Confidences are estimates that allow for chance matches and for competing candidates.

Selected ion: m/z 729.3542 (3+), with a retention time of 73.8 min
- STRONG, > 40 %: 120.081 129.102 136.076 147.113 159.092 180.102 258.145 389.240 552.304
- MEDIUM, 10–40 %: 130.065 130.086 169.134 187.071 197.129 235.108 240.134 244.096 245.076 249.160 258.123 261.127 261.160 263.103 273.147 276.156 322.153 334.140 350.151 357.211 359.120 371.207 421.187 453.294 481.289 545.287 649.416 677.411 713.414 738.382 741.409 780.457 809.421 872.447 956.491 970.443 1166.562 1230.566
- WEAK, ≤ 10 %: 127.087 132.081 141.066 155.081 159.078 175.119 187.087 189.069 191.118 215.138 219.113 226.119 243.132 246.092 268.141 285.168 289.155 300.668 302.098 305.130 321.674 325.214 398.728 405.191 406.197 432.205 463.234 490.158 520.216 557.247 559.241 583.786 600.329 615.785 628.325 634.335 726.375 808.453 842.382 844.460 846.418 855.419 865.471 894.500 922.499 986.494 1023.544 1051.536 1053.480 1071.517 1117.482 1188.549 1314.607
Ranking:
- LM(ox)QRPVMGGEDFAWYLEK, probability 0.99
PTMs: oxidation on M2
Elemental formula: C99H148N24O28S2
Calculated monoisotopic mass: 2185.0336 Da
Precursor mass error: +3.3 ppm
Backbone bonds with an ion: 14 of 17
Protein: Peptidase, M20/M25/M40 family (TDE_0654, Q73PZ1)
Residues: 323-340
Protein's organism: Treponema denticola
Precursor neutral mass: 2185.041 Da
Residues the ladder does not order: L1-M2, Q3-R4
What each peak is:
120.08,imm(F)
129.10,y1-H2O
130.09,y1-NH3
136.08,imm(Y)
147.11,y1
159.08,int. GE-CO
159.09,imm(W)
187.07,int. GE
189.07,int. MG
191.12,int. FA-CO
197.13,b2-CH4SO
219.11,int. FA
235.11,int. DF-CO
245.08,int. ED
246.09,int. MGG
258.12,int. AW
258.15,y2-H2O
261.13,b2
263.10,int. DF
268.14,y4-NH3++
273.15,b4++
276.16,y2
285.17,int. QR
302.10,int. GED
321.67,b5++
322.15,int. WY-CO
334.14,int. DFA
350.15,int. WY
359.12,int. GGED
371.21,b6++
389.24,y3
405.19,int. FAW
406.20,int. YLE
421.19,int. AWY
432.21,int. M(ox)QR
463.23,int. WYL
481.29,b4-CH4SO
545.29,b4
552.30,y4
615.79,b11++
677.41,b6-CH4SO
713.41,a6
738.38,y5
741.41,b6
808.45,b7-CH4SO
809.42,y6
844.46,a7
855.42,b7-NH3
865.47,b8-CH4SO
872.45,b7
922.50,b9-CH4SO
956.49,y7
986.49,b9
1051.54,b10-CH4SO
1071.52,y8
1166.56,b11-CH4SO
1230.57,b11
1314.61,y11

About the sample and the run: The sample was prepared from Treponema denticola ATCC 35405. The sample: strain: ATCC 35405. The digesting enzyme was trypsin. Note that the data were acquired on Q Exactive with HCD fragmentation.